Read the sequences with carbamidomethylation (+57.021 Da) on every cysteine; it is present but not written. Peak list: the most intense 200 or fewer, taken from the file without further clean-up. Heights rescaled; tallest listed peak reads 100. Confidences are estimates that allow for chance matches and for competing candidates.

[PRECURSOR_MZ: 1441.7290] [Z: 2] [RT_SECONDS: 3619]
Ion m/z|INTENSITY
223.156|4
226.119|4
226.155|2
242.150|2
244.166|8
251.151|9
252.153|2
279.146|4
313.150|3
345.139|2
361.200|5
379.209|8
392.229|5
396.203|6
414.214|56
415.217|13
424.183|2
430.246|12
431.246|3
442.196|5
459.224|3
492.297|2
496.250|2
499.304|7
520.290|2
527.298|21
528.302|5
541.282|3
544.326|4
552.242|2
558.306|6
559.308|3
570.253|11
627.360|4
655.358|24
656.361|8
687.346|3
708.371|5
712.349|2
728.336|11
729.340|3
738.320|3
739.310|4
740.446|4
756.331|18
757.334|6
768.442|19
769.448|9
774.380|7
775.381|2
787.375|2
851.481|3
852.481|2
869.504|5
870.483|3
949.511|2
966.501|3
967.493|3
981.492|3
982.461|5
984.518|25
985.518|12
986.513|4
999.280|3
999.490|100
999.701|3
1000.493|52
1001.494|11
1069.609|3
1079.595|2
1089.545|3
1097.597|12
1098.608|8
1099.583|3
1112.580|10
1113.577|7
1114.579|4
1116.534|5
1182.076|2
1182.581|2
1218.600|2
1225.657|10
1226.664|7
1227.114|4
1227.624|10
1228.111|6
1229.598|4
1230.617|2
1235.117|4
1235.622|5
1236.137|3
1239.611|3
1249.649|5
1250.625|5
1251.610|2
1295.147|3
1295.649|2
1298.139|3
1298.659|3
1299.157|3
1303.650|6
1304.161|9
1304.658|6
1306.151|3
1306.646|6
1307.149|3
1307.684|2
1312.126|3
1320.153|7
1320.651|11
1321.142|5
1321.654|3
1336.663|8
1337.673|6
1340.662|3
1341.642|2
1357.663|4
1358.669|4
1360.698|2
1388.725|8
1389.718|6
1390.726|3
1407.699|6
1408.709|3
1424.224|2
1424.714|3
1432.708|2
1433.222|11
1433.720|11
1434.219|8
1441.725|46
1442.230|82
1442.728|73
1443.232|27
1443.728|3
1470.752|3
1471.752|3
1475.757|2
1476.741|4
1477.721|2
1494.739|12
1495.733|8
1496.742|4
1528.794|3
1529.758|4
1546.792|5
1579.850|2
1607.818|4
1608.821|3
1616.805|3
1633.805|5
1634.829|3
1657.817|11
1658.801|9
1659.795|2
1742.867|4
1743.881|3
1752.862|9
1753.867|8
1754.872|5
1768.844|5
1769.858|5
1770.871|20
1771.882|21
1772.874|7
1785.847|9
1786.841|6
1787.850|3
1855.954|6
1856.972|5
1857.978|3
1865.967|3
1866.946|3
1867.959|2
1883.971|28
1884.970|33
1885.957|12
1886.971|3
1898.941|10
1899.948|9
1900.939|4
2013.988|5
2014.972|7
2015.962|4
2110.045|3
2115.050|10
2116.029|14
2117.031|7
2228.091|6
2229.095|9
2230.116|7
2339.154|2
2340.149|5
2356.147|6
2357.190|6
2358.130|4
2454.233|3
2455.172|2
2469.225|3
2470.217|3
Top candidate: YIHLQLTDIQYSASHIPQSEQWPK [99%]
Monoisotopic mass: 2881.4399 Da
Mass error: +1.2 ppm
Matched intensity: 82%
Bond coverage: 20 of 23
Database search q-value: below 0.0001
Observed mass: 2881.443 Da
Residues the ladder does not order: Y1-I2, P17-Q18, P23-K24
Marked peaks: 244.166 is y2; 430.246 is y3; 558.306 is y4; 687.346 is y5; 774.380 is y6; 999.490 is y8; 1112.580 is y9; 1249.649 is y10; 1336.663 is y11; 1407.699 is y12; 1494.739 is y13; 1657.817 is y14; 1785.847 is y15; 1898.941 is y16; 2013.988 is y17; 2115.050 is y18; 2228.091 is y19; 2356.147 is y20; 2469.225 is y21; 1235.117 is y21²⁺; 1303.650 is y22²⁺; 414.214 is b3; 527.298 is b4; 655.358 is b5; 768.442 is b6; 869.504 is b7; 984.518 is b8; 1097.597 is b9; 1225.657 is b10; 1388.725 is b11; 1475.757 is b12; 1546.792 is b13; 1633.805 is b14; 1770.871 is b15; 1883.971 is b16; 1227.114 is b21²⁺; 1320.153 is b22²⁺; 226.155 is y2-H2O; 541.282 is y4-NH3; 981.492 is y8-H2O; 982.461 is y8-NH3; 1476.741 is y13-H2O; 1477.721 is y13-NH3; 1768.844 is y15-NH3; 2339.154 is y20-NH3; 1295.147 is y22-NH3²⁺; 396.203 is b3-H2O; 851.481 is b7-H2O; 966.501 is b8-H2O; 967.493 is b8-NH3; 1079.595 is b9-H2O; 1528.794 is b13-H2O; 1529.758 is b13-NH3; 1616.805 is b14-NH3; 1752.862 is b15-H2O; 1865.967 is b16-H2O; 1866.946 is b16-NH3; 1089.545 is b19-H2O²⁺; 1218.600 is b21-NH3²⁺; 499.304 is a4; 627.360 is a5; 740.446 is a6; 1069.609 is a9; 1432.708 is precursor-H2O²⁺; 1433.222 is precursor-NH3²⁺; 1441.725 is precursor²⁺; 223.156 is int IH-CO; 226.119 is int PQ; 242.150 is int LQ; 251.151 is int IH; 313.150 is int PQS; 345.139 is int QSE; 379.209 is int HLQ; 442.196 is int PQSE; 492.297 is int IHLQ; 570.253 is int PQSEQ; 756.331 is int PQSEQW; 252.153 is int IH 13C; 415.217 is b3 13C; 431.246 is y3 13C; 528.302 is b4 13C; 559.308 is y4 13C; 656.361 is b5 13C; 757.334 is int PQSEQW 13C; 769.448 is b6 13C; 775.381 is y6 13C; 852.481 is b7-H2O 13C; 985.518 is b8 13C; 986.513 is b8 13C2; 1000.493 is y8 13C; 1001.494 is y8 13C2; 1098.608 is b9 13C; 1113.577 is y9 13C; 1114.579 is y9 13C2; 1226.664 is b10 13C; 1227.624 is b21²⁺ 13C; 1235.622 is y21²⁺ 13C; 1295.649 is y22-NH3²⁺ 13C; 1304.161 is y22²⁺ 13C; 1304.658 is y22²⁺ 13C2; 1320.651 is b22²⁺ 13C; 1321.142 is b22²⁺ 13C2; 1321.654 is b22²⁺ 13C3; 1337.673 is y11 13C; 1389.718 is b11 13C; 1390.726 is b11 13C2; 1408.709 is y12 13C; 1433.720 is precursor-NH3²⁺ 13C; 1434.219 is precursor-NH3²⁺ 13C2; 1442.230 is precursor²⁺ 13C; 1442.728 is precursor²⁺ 13C2; 1443.232 is precursor²⁺ 13C3; 1495.733 is y13 13C; 1496.742 is y13 13C2; 1753.867 is b15-H2O 13C; 1754.872 is b15-H2O 13C2; 1769.858 is y15-NH3 13C; 1771.882 is b15 13C; 1772.874 is b15 13C2; 1786.841 is y15 13C; 1787.850 is y15 13C2; 1867.959 is b16-NH3 13C; 1884.970 is b16 13C; 1899.948 is y16 13C; 1900.939 is y16 13C2; 2229.095 is y19 13C; 2230.116 is y19 13C2; 2340.149 is y20-NH3 13C; 2470.217 is y21 13C

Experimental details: The digestion used trypsin. Fragmentation by HCD.